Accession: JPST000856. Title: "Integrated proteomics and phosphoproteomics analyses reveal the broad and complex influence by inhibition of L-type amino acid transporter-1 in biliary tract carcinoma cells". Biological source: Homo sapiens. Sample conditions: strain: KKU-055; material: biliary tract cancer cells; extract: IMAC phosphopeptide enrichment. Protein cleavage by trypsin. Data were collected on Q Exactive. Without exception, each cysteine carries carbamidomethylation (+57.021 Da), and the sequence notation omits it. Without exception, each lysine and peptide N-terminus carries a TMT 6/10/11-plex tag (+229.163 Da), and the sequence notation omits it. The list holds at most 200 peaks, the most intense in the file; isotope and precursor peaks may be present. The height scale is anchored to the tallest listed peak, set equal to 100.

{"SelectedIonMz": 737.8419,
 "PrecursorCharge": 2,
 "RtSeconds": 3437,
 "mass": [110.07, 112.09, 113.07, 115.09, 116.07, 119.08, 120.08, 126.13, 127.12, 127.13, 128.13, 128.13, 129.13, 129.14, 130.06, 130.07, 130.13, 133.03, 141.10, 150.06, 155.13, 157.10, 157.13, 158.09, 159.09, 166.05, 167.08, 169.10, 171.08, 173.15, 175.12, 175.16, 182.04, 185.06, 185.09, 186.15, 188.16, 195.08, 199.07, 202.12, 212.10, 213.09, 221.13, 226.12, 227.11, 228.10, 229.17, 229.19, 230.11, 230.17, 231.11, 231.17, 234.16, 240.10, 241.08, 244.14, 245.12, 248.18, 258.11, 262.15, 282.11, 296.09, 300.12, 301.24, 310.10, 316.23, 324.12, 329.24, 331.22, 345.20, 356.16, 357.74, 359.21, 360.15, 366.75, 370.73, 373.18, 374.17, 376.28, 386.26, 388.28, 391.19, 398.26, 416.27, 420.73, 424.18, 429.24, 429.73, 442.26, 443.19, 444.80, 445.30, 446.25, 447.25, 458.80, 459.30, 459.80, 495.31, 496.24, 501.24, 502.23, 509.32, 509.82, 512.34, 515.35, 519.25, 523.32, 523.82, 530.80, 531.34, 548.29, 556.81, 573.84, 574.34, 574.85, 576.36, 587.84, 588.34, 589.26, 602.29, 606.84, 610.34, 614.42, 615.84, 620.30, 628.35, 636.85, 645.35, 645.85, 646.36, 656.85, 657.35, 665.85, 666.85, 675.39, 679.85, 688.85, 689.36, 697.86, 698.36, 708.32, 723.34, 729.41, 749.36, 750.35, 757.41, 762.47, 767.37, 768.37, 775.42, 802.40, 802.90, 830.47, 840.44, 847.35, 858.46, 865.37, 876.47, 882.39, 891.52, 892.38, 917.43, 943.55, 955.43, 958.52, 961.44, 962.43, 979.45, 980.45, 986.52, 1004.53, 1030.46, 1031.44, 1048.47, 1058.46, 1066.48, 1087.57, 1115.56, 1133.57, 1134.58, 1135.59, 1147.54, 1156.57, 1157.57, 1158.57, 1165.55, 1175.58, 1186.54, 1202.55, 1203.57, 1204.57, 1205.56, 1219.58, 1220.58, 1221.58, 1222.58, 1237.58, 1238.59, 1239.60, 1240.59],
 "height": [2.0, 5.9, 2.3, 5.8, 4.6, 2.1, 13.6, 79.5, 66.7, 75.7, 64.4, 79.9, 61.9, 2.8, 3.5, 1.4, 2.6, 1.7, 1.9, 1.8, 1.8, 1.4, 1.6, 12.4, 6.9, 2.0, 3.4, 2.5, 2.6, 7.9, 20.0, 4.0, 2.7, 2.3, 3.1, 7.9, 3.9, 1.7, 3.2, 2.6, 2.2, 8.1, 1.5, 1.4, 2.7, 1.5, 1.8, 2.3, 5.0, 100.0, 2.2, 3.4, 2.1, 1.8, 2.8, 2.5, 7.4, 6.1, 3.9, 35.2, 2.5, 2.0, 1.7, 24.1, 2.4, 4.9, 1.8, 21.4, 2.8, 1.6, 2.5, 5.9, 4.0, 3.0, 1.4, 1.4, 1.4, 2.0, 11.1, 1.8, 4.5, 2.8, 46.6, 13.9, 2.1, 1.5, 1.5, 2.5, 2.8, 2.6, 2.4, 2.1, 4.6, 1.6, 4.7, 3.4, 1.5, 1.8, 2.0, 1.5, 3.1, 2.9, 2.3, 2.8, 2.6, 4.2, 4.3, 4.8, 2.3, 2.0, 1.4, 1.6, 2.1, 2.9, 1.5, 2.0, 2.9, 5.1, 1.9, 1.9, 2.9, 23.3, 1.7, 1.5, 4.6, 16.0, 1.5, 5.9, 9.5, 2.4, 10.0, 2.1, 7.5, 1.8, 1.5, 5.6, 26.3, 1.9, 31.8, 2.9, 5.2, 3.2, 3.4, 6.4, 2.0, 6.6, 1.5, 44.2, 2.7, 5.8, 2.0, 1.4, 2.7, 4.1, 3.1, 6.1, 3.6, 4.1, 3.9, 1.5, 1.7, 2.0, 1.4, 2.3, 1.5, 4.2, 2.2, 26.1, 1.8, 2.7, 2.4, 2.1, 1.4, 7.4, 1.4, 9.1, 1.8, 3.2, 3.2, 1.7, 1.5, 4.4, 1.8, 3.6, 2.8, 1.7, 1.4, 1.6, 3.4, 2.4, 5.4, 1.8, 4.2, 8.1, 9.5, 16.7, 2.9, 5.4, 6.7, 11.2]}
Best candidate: VS[Phospho]PDFTQESR, high, 99%
Modified residues: phosphorylation on S2
Share of listed intensity explained: 66%
Bond coverage: 9 of 9
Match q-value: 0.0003
Species: Homo sapiens
Measured neutral mass: 1473.669 Da
Order not shown by the fragments: none
What each peak is: y1 +R = 175.12, y2 +S = 262.15, y3 +E = 391.19, y4 +Q = 519.25, y5 +T = 620.30, y6 +F = 767.37, y7 +D = 882.39, y8 +P = 979.45, b1 +V = 329.24, b2 +S[Phospho] = 496.24, b4 +PD = 708.32, y1-NH3 = 158.09, y2-H2O = 244.14, y2-NH3 = 245.12, y3-H2O = 373.18, y3-NH3 = 374.17, y4-H2O = 501.24, y4-NH3 = 502.23, y5-H2O = 602.29, y6-H2O = 749.36, y6-NH3 = 750.35, y7-NH3 = 865.37, y8-H2O = 961.44, y8-NH3 = 962.43, y9-H3PO4 = 1048.47, b2-H3PO4 = 398.26, b3-H3PO4 = 495.31, b4-H3PO4 = 610.34, b5-H3PO4 = 757.41, b6-H3PO4 = 858.46, b7-H3PO4 = 986.52, b7-H2O = 1066.48, b8-H3PO4 = 1115.56, a1 = 301.24, p-H3PO4 2+ = 688.85, int(PD-CO) = 185.09, int(TQ-CO) = 202.12, int(TQ-H2O) = 212.10, int(PD) = 213.09, int(TQ) = 230.11, int(QE-H2O) = 240.10, int(QE) = 258.11, int(PDF) = 360.15, int(PDFTQ) = 589.26, imm(R-NH3) = 112.09, imm(F) = 120.08, tag ion = 230.17, reporter ion = 126.13, reporter ion = 127.12, reporter ion = 127.13, reporter ion = 128.13, reporter ion = 128.13, reporter ion = 129.13, reporter ion = 129.14, reporter ion = 130.13, tag ion M+1 = 231.17, p-H3PO4 2+ M+1 = 689.36, y6 M+1 = 768.37, y8 M+1 = 980.45